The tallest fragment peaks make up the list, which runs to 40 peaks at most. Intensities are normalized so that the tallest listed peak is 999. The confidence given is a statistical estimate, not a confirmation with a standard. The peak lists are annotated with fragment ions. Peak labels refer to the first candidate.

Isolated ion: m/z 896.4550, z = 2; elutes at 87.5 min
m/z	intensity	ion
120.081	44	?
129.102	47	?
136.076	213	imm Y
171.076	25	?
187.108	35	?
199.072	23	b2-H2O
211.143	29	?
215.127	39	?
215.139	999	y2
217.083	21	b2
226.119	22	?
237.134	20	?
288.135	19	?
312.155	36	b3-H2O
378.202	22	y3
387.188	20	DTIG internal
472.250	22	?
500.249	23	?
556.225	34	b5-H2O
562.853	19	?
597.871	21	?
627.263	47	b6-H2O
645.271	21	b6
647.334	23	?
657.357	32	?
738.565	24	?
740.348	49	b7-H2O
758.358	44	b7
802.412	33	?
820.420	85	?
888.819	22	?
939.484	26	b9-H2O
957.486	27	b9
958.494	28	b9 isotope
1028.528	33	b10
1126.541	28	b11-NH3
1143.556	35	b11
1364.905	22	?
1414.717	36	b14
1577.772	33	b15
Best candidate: ESIEDALKAADTIGYPV
Chance of being right: 0.99
Mods: none
Calculated mass: 1790.8938 Da
Intensity explained: 75%
Protein's organism: Homo sapiens
Precursor neutral mass: 1790.895 Da

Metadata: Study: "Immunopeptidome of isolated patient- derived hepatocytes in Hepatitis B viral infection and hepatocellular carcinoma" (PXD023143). Sample origin: Homo sapiens. Experimental condition: extract: HLA-I bound peptides (immunoprecipitation). Peptides analyzed as is, no protease digest. Acquired on Orbitrap Fusion Lumos with HCD.